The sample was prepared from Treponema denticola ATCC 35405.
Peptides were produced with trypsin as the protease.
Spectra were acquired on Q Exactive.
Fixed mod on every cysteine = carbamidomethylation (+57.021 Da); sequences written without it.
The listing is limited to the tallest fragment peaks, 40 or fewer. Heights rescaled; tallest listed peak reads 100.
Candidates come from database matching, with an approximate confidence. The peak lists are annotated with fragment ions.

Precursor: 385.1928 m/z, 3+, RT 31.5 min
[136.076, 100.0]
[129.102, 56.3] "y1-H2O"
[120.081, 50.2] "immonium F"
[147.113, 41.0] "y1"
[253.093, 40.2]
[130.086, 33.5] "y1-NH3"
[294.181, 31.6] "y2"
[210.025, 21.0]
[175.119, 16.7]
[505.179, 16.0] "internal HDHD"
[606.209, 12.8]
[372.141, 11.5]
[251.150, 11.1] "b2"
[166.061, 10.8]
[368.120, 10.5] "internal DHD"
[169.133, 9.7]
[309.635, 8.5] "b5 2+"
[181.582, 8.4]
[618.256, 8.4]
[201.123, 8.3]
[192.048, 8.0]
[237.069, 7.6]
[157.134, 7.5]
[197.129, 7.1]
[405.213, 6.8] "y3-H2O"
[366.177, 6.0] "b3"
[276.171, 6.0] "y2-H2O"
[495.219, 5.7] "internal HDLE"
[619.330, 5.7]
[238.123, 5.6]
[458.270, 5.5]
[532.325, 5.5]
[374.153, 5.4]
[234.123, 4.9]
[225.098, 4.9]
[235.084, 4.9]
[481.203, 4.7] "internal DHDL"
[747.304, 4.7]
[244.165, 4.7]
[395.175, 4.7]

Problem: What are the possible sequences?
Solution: {"IHDHDLEFK": "99%"}

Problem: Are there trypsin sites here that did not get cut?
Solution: The peptide contains none.

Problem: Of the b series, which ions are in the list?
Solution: b2, b3 and b5.